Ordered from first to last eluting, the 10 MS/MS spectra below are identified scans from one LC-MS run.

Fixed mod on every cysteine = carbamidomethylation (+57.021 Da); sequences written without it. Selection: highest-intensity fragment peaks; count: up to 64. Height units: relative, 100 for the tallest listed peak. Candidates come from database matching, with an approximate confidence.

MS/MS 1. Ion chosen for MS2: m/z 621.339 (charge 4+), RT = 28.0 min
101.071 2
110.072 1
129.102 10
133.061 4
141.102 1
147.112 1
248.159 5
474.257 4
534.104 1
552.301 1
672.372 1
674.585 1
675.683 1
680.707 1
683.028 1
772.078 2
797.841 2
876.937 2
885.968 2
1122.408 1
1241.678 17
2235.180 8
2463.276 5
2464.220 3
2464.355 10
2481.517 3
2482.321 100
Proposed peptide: PAYRQPPESLKLEAGDKKPETK - probable
PTMs: none
Theoretical neutral mass: 2481.3227 Da
Backbone bonds with an ion: 6 of 21
Protein: NADH dehydrogenase [ubiquinone] iron-sulfur protein 3, mitochondrial (Ndufs3, Q9DCT2)
Order taken from the database: P1-A2, Y3-L10, K11-D16, P19-E20
Ions assigned: immonium Q 101.07, y1-H2O 129.10, a2 141.10, y1 147.11, y2 248.16, y4 474.26, y12^2+ 672.37, y20^3+ 772.08, b16^2+ 876.94, b20 2235.18, p 2482.32

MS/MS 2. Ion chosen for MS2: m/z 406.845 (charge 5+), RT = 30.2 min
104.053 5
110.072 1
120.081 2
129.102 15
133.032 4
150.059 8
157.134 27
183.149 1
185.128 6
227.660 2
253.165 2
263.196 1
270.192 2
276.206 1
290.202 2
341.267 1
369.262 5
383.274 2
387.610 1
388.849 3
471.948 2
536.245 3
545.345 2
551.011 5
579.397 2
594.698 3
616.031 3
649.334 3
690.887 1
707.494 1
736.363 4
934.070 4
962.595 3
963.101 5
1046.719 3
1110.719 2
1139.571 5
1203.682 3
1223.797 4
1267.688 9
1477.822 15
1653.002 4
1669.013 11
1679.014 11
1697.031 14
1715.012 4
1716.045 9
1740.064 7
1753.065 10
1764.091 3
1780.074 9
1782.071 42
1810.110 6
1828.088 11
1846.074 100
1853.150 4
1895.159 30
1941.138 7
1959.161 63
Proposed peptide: ALIRVPLKKM[Oxidation]KSIRETM - secure
PTMs: oxidation on M10
Theoretical neutral mass: 2029.1904 Da
Backbone bonds with an ion: 10 of 16
Protein: Gastricsin (Pgc, Q9D7R7)
Order taken from the database: I3-R4, K8-K11, R14-T16
Ions assigned: immonium M 104.05, y1 150.06, a2 157.13, b2 185.13, b4^2+ 227.66, internal-IR 270.19, internal-IRV 369.26, internal-LIR 383.27, y4 536.25, y15^3+ 616.03, y5 649.33, y11^2+ 690.89, y6 736.36, y10-CH4SO 1203.68, y10 1267.69, y12 1477.82, y15-CH4SO 1782.07, y15 1846.07, y16-CH4SO 1895.16, y16-H2O 1941.14, y16 1959.16

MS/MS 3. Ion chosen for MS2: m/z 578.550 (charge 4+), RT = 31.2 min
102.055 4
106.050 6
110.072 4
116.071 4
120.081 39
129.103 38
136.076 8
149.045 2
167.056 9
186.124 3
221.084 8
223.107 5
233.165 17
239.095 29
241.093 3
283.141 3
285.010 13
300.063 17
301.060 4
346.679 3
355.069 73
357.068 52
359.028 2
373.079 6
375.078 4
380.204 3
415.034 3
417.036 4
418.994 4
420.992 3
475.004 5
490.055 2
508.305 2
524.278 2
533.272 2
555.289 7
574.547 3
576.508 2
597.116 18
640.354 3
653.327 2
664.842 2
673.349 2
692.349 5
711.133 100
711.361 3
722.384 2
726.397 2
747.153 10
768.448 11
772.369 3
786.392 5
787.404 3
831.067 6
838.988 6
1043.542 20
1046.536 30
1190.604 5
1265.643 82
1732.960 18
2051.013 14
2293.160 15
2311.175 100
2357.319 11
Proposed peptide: FLKNHKYDPGQKYHFGKFG - probable
PTMs: none
Theoretical neutral mass: 2310.1698 Da
Backbone bonds with an ion: 8 of 18
Protein: Gastricsin (Pgc, Q9D7R7)
Order taken from the database: F1-L2, K3-H5, Y7-D8, P9-Q11, K12-Y13, F15-K17, F18-G19
Ions assigned: immonium H 110.07, immonium F 120.08, immonium Y 136.08, b3-H2O^2+ 186.12, y2 223.11, a2 233.17, internal-PGQ 283.14, y6^2+ 346.68, internal-KNH 380.20, y5 555.29, b5 640.35, b11^2+ 664.84, y6 692.35, b6 768.45, y13^2+ 772.37, b8 1046.54, y11 1265.64, y17 2051.01, p 2311.18

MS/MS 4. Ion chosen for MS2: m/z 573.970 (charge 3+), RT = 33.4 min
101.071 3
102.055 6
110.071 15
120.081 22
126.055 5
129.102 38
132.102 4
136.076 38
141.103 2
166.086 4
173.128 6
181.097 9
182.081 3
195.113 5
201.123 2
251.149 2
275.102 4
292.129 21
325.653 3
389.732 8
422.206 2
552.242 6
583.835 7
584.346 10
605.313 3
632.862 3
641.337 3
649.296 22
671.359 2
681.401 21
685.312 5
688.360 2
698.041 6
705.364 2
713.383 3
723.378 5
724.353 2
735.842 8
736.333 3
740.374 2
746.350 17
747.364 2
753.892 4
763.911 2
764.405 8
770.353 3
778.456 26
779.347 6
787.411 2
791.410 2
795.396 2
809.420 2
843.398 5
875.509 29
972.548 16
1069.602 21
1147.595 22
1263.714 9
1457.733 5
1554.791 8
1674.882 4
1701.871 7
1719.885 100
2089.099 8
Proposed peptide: FQRPENALKRANEF - probable
PTMs: none
Theoretical neutral mass: 1718.8853 Da
Backbone bonds with an ion: 4 of 13
Protein: Eukaryotic translation initiation factor 3 subunit A (Eif3a, P23116)
Order taken from the database: F1-A7, K9-N12
Ions assigned: immonium Q 101.07, immonium E 102.06, immonium F 120.08, y1 166.09, b7^2+ 422.21, b12^2+ 713.38, y6-NH3 747.36, y6 764.41, b7 843.40, b13 1554.79, p 1719.89

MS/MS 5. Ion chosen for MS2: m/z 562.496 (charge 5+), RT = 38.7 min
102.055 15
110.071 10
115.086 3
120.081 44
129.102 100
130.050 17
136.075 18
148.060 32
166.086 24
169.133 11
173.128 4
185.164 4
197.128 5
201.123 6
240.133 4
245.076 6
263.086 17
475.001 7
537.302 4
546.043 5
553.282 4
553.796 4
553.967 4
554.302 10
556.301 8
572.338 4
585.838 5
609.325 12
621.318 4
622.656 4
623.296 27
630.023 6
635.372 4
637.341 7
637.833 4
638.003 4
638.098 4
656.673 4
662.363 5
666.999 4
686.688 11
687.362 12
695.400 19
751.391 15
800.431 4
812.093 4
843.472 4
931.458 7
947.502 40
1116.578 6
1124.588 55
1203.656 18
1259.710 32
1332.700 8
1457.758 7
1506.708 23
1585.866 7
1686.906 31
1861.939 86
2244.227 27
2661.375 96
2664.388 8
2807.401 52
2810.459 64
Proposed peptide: FRSTMKPVQKVLEDSDLKKSDIDE - probable
PTMs: none
Theoretical neutral mass: 2807.4375 Da
Backbone bonds with an ion: 9 of 23
Protein: Endoplasmic reticulum chaperone BiP (Hspa5, P20029)
Order taken from the database: F1-M5, P7-V8, Q9-K10, L12-D14, S15-D16, L17-I22
Ions assigned: immonium E 102.06, immonium F 120.08, y1-H2O 130.05, y1 148.06, internal-PV-CO 169.13, internal-PV 197.13, y2-H2O 245.08, y2 263.09, b14^3+ 553.97, b16^3+ 621.32, b5 623.30, y18^3+ 686.69, b6 751.39, y16^2+ 931.46, b8 947.50, b10 1203.66, y13 1506.71, b16 1861.94, b23 2661.38

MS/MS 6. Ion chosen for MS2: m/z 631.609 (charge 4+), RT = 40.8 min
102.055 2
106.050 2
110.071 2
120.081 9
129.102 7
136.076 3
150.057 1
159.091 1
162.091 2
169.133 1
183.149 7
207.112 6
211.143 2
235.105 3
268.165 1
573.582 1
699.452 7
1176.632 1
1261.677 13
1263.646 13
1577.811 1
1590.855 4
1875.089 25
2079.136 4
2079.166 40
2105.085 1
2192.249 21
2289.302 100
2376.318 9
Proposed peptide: FSPIGFPHKRPHFLYPKSRLV - probable
PTMs: none
Theoretical neutral mass: 2522.4063 Da
Backbone bonds with an ion: 6 of 20
Protein: Clusterin (Clu, Q06890)
Order taken from the database: G5-F6, P7-Y15, P16-V21
Ions assigned: immonium H 110.07, immonium F 120.08, immonium Y 136.08, internal-PI-CO 183.15, a2 207.11, internal-PI 211.14, b2 235.11, internal-PIG 268.17, y6 699.45, y15 1875.09, y17 2079.17, y18 2192.25, y19 2289.30, y20 2376.32

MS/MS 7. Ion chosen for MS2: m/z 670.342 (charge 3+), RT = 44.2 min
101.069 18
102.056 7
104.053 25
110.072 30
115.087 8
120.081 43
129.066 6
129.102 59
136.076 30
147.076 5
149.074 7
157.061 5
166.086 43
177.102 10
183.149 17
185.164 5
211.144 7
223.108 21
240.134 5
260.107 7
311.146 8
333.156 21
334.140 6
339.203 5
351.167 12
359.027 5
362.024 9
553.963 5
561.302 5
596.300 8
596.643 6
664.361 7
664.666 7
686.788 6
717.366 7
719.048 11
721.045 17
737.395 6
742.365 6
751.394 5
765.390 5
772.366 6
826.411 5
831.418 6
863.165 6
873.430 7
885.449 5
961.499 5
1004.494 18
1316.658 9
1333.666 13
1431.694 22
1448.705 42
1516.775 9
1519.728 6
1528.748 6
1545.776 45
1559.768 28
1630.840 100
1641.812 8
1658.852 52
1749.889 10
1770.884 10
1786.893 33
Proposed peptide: MQTKRMLDMKANPIQGF - probable
PTMs: none
Theoretical neutral mass: 2008.0056 Da
Backbone bonds with an ion: 7 of 16
Protein: Cytochrome c oxidase subunit 4 isoform 1, mitochondrial (Cox4i1, P19783)
Order taken from the database: M1-Q2, T3-D8, M9-N12
Ions assigned: immonium M 104.05, immonium F 120.08, y1 166.09, internal-PI-CO 183.15, internal-PI 211.14, y2 223.11, b2 260.11, a3 333.16, y3-NH3 334.14, internal-PIQ 339.20, y3 351.17, y5 561.30, p-NH3^3+ 664.67, b15-NH3^2+ 885.45, b8 1004.49, b11-H2O 1316.66, b12-NH3 1431.69, b12 1448.71, b13-NH3 1528.75, b13 1545.78, y14-H2O 1630.84, b14-NH3 1641.81, b14 1658.85, y15 1749.89, b15 1786.89

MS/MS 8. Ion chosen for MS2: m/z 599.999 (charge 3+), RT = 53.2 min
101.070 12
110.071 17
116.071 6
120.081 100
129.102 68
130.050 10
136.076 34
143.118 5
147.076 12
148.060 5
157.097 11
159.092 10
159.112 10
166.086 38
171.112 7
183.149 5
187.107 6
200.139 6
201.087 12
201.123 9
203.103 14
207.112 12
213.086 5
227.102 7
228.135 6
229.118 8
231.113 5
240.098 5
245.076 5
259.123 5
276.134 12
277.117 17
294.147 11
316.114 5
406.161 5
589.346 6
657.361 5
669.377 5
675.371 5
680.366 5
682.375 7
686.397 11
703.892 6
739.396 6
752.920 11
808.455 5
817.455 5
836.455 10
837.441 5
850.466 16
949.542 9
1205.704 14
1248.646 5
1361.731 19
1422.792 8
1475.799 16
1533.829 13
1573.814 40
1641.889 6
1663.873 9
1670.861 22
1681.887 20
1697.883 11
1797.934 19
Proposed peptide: VGLGVSHSVLKQVAEQF - probable
PTMs: none
Theoretical neutral mass: 1796.9785 Da
Backbone bonds with an ion: 6 of 16
Protein: Cytochrome b-c1 complex subunit 2, mitochondrial (Uqcrc2, Q9DB77)
Order taken from the database: V1-G2, L3-V9, K11-Q12, V13-E15
Ions assigned: immonium Q 101.07, immonium H 110.07, immonium F 120.08, a2 129.10, internal-GL-CO 143.12, b2 157.10, internal-VS-CO 159.11, y1 166.09, internal-GL 171.11, internal-VS 187.11, internal-QV-CO 200.14, internal-AE 201.09, internal-QV 228.14, y2-H2O 276.13, y2-NH3 277.12, y2 294.15, y3-NH3 406.16, b15^2+ 752.92, b16-NH3^2+ 808.46, b9 836.46, b10 949.54, b12 1205.70, y15 1641.89, y16-NH3 1681.89

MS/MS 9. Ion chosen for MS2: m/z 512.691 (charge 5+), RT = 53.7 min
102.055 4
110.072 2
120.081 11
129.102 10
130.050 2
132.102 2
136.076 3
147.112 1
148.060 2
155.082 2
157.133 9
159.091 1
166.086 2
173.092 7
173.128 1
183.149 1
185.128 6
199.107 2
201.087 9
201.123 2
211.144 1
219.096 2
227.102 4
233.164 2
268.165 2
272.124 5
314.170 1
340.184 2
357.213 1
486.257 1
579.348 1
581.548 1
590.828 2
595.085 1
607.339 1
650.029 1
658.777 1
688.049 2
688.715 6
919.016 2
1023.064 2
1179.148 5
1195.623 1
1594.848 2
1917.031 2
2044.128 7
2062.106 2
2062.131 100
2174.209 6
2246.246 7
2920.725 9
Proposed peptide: IAEAIPELKASIKKGEDFVKNMK - probable
PTMs: none
Theoretical neutral mass: 2558.4142 Da
Backbone bonds with an ion: 5 of 22
Protein: Malate dehydrogenase, mitochondrial (Mdh2, P08249)
Order taken from the database: I1-A2, A4-I5, P6-K9, A10-M22
Ions assigned: immonium E 102.06, immonium F 120.08, y1-H2O 129.10, y1 147.11, a2 157.13, internal-AE-CO 173.09, internal-SI-CO 173.13, internal-IP-CO 183.15, b2 185.13, internal-PE-CO 199.11, internal-AE 201.09, internal-SI 201.12, internal-IP 211.14, internal-PE 227.10, internal-AEA 272.12, b3 314.17, internal-IPE 340.18, y18^3+ 688.05, y18-NH3^2+ 1023.06, y21-H2O^2+ 1179.15, y14 1594.85, y18-H2O 2044.13, y18 2062.13, y20 2246.25

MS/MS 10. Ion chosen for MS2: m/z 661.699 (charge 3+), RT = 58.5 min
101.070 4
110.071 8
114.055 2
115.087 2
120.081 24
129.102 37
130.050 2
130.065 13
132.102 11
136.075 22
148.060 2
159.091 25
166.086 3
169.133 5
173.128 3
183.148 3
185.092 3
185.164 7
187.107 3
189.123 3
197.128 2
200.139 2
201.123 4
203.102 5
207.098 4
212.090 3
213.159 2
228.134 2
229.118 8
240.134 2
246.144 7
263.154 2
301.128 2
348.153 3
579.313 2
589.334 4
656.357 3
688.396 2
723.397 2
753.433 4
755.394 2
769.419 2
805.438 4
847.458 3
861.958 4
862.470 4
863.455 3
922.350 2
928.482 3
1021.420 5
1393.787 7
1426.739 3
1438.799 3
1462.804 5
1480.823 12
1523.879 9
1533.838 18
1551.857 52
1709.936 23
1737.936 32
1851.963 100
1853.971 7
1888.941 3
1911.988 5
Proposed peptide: [Acetyl]-AAYKLVLIRHGESAWNL - secure
PTMs: acetylation on the N-terminus
Theoretical neutral mass: 1982.0738 Da
Backbone bonds with an ion: 10 of 16
Protein: Phosphoglycerate mutase 1 (Pgam1, Q9DBJ1)
Order taken from the database: K4-L5, L7-E12
Ions assigned: immonium H 110.07, b1 114.06, y1 132.10, immonium Y 136.08, immonium W 159.09, b2 185.09, internal-LV-CO 185.16, internal-LV 213.16, y2-H2O 228.13, y2-NH3 229.12, y2 246.14, internal-WN 301.13, b3 348.15, b5 589.33, b6 688.40, b12 1393.79, b13-H2O 1462.80, b13 1480.82, b14-H2O 1533.84, b14 1551.86, a15 1709.94, b15 1737.94, b16 1851.96

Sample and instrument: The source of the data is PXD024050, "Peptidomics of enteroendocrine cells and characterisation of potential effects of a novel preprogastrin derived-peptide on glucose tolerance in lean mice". The sample was sourced from Mus musculus. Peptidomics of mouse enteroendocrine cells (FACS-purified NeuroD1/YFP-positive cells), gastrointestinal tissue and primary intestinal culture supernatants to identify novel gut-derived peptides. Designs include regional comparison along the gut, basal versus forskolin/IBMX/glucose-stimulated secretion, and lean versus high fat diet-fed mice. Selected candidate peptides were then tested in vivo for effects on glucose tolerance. Enzyme field: none; sample not digested. MS instrument: Q Exactive.